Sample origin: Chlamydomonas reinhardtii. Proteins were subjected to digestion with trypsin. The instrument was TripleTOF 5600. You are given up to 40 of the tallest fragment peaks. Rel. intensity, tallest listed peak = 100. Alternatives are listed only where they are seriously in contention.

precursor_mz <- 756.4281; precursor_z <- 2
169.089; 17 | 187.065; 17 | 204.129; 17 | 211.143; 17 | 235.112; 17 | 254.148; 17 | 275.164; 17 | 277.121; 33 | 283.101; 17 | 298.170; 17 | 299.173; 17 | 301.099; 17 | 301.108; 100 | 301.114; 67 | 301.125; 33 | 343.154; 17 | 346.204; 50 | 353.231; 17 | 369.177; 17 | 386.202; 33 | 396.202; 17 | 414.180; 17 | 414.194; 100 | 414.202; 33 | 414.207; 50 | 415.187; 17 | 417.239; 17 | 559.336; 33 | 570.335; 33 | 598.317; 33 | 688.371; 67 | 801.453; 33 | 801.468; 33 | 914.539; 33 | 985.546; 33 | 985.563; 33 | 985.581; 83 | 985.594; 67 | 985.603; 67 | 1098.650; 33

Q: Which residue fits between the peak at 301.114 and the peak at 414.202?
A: The distance between the peaks is 113.088, which fits the residue mass of leucine or isoleucine (L/I), 113.084.

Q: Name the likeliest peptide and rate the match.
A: DANLIALLEAAAAAGK, probability 99%

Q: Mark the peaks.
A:
* 283.101 = b3-18
* 299.173 = internal ANL
* 301.114 = b3
* 346.204 = y4
* 386.202 = a4
* 414.202 = b4
* 417.239 = y5
* 598.317 = b6
* 688.371 = y8
* 801.453 = y9
* 914.539 = y10
* 985.563 = y11
* 1098.650 = y12

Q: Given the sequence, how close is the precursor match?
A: The calculated m/z equals 756.4250; accordingly, the error equals +4.1 ppm.

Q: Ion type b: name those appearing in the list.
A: b3, b4 and b6.